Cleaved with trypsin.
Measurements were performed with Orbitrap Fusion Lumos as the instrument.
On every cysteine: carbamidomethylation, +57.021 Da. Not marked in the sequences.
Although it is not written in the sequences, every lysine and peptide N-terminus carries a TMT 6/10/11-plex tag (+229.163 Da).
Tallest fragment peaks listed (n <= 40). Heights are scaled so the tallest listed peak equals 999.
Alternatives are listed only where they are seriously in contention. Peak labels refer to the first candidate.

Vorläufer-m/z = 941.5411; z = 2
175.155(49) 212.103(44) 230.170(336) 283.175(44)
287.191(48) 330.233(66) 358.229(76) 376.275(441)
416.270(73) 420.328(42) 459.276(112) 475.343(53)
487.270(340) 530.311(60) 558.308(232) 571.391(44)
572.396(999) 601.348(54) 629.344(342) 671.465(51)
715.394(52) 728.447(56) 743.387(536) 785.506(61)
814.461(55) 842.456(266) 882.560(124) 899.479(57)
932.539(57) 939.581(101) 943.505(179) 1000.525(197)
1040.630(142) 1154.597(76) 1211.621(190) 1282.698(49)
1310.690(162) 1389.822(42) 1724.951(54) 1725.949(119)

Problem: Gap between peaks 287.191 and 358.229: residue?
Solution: A gap of 71.038 fits alanine (A), residue mass 71.037.

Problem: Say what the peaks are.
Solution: y(1) +K = 376.275 | y(2) +V = 475.343 | y(3) +P = 572.396 | y(4) +V = 671.465 | y(6) +GG = 785.506 | y(7) +P = 882.560 | y(8) +G = 939.581 | y(9) +T = 1040.630 | b(1) +G = 287.191 | b(2) +A = 358.229 | b(3) +E = 487.270 | b(4) +A = 558.308 | b(5) +A = 629.344 | b(6) +N = 743.387 | b(7) +V = 842.456 | b(8) +T = 943.505 | b(9) +G = 1000.525 | b(11) +PG = 1154.597 | b(12) +G = 1211.621 | b(13) +V = 1310.690 | a(2) = 330.233 | a(3) = 459.276 | a(4) = 530.311 | a(5) = 601.348 | a(6) = 715.394 | a(7) = 814.461 | a(13) = 1282.698 | precursor-H2O++ = 932.539 | internal GPG = 212.103 | cleaved tag = 230.170

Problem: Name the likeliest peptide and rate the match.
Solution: GAEAANVTGPGGVPVK - 99%

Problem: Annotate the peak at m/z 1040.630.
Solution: Assignment for m/z 1040.630: y(9), i.e. the last 9 residues (TGPGGVPVK), charge 1+.

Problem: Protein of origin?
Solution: Y box protein 2 (Ybx2, B2RUF0), residues 155 to 170.

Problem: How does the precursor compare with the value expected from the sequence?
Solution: The m/z should be 941.5436 in theory, so the error is -2.6 ppm.

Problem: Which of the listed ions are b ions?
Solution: b1, b2, b3, b4, b5, b6, b7, b8, b9, b11, b12 and b13.